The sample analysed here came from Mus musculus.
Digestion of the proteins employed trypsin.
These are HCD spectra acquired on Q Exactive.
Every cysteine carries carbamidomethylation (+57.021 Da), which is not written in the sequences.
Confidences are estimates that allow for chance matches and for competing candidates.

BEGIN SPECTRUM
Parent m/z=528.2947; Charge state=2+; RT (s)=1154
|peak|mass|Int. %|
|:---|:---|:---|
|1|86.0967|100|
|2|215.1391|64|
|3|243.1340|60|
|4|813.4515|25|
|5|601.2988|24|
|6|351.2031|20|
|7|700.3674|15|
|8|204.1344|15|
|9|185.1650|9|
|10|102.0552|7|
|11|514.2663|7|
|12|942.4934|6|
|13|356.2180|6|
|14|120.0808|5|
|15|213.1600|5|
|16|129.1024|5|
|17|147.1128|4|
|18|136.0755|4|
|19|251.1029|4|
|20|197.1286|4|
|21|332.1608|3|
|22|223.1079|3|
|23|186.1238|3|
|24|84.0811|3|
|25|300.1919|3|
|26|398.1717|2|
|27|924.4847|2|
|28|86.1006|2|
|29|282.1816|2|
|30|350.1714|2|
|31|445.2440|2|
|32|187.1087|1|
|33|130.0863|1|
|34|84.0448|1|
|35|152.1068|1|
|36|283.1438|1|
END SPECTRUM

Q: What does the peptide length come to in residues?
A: The peptide has 9 residues.

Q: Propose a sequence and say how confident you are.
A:
#1 LELVSYFGK [0.99]

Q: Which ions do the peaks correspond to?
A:
- immonium E-18, 84.0448
- immonium K-17, 84.0811
- immonium L/I, 86.0967
- immonium E, 102.0552
- immonium F, 120.0808
- y1-18, 129.1024
- y1-17, 130.0863
- immonium Y, 136.0755
- y1, 147.1128
- internal-LV-28, 185.1650
- y2-18, 186.1238
- y2-17, 187.1087
- y2, 204.1344
- internal-LV, 213.1600
- a2, 215.1391
- internal-SY-28, 223.1079
- b2, 243.1340
- internal-SY, 251.1029
- internal-LVS-18, 282.1816
- internal-LVS, 300.1919
- internal-VSY-18, 332.1608
- internal-VSY, 350.1714
- y3, 351.2031
- b3, 356.2180
- internal-SYF, 398.1717
- y4, 514.2663
- y5, 601.2988
- y6, 700.3674
- y7, 813.4515
- y8-18, 924.4847
- y8, 942.4934

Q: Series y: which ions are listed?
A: y1, y2, y3, y4, y5, y6, y7 and y8.

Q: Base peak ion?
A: m/z 86.0967, ion immonium L/I, the immonium ion of leucine or isoleucine.

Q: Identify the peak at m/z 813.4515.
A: Ion y7 is the peak at m/z 813.4515: the last 7 residues (LVSYFGK), charge 1+.

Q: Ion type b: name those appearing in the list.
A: b2 and b3.